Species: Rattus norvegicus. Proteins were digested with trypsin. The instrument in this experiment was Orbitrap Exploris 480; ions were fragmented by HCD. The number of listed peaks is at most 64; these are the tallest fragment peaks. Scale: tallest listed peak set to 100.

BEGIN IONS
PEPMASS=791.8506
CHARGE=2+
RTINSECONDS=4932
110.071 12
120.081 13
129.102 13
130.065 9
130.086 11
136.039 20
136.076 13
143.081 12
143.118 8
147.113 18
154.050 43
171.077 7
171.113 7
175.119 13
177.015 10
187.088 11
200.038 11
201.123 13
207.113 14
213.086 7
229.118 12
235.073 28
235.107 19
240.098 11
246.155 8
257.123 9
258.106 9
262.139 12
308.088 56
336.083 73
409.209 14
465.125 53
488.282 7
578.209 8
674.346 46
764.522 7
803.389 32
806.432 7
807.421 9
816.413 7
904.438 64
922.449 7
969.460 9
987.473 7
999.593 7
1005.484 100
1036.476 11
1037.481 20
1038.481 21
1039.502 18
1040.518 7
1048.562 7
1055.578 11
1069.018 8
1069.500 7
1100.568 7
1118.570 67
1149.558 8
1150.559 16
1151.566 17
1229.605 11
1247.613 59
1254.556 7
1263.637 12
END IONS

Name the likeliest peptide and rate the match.
C(mmts)WELTTEGEEIAR, 99%

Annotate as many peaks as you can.
y1 = 175.119; y2 = 246.155; a2 = 308.088; b2 = 336.083; b3 = 465.125; y4 = 488.282; b4 = 578.209; y6 = 674.346; y7 = 803.389; y8 = 904.438; y9-H2O = 987.473; y9 = 1005.484; y10 = 1118.570; y11-H2O = 1229.605; y11 = 1247.613

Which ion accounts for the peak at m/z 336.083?
The annotation at m/z 336.083 is b2, which stands for the first 2 residues (CW), charge 1+.

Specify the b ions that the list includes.
b2, b3 and b4.

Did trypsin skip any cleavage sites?
No missed sites.